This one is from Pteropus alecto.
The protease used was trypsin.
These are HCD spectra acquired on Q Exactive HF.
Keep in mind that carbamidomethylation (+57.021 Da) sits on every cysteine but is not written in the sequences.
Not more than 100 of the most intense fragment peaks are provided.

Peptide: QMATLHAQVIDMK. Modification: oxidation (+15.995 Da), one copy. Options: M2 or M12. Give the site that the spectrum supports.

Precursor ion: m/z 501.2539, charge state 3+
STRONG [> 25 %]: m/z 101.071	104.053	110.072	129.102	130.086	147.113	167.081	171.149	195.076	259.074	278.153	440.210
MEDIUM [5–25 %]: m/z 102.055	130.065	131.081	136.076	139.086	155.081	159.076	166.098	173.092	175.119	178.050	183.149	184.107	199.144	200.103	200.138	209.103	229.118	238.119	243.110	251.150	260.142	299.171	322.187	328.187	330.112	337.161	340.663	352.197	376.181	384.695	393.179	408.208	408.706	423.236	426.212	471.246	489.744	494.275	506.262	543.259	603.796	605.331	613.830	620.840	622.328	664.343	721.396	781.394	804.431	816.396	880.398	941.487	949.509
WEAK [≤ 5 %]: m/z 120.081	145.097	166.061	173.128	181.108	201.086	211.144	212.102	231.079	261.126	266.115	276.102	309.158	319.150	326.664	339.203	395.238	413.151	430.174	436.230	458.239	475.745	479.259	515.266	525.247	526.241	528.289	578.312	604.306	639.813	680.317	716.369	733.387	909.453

The modification resides on M2; written in full, QM(ox)ATLHAQVIDMK. Take y2 at 278.153, y8++ at 471.246 and y7 at 804.431: this evidence fits M2 and not M12.

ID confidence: near certain
Identified fragments: 278.153: y2 | 110.072: imm H | 147.113: y1 | 129.102: y1-H2O | 130.086: y1-NH3 | 259.074: b2-NH3 | 440.210: b8-H2O++ | 104.053: imm M | 101.071: a1 | 340.663: b6-H2O++ | 471.246: y8++ | 804.431: y7 | 200.103: internal AQ | 173.092: internal AT | 543.259: b5-H2O | 393.179: y3 | 209.103: internal HA | 376.181: b7-H2O++ | 423.236: internal ATLH | 260.142: y2-H2O | 506.262: y4 | 251.150: internal LH | 489.744: b9-H2O++ | 299.171: internal AQV | 603.796: b11-H2O++ | 605.331: y5 | 229.118: internal ID | 880.398: b8-NH3 | 613.830: y11++ | 328.187: internal VID | 330.112: b3-NH3 | 337.161: internal HAQ | 941.487: y8 | 155.081: internal AT-H2O | 322.187: internal LHA | 352.197: internal TLH | 680.317: b6-H2O | 436.230: internal HAQV | 733.387: y6 | 145.097: internal AT-CO | 181.108: internal HA-CO | 716.369: y6-NH3 | 261.126: y2-NH3 | 212.102: b2-CH4SO | 276.102: b2 | 430.174: b4-H2O | 578.312: y10++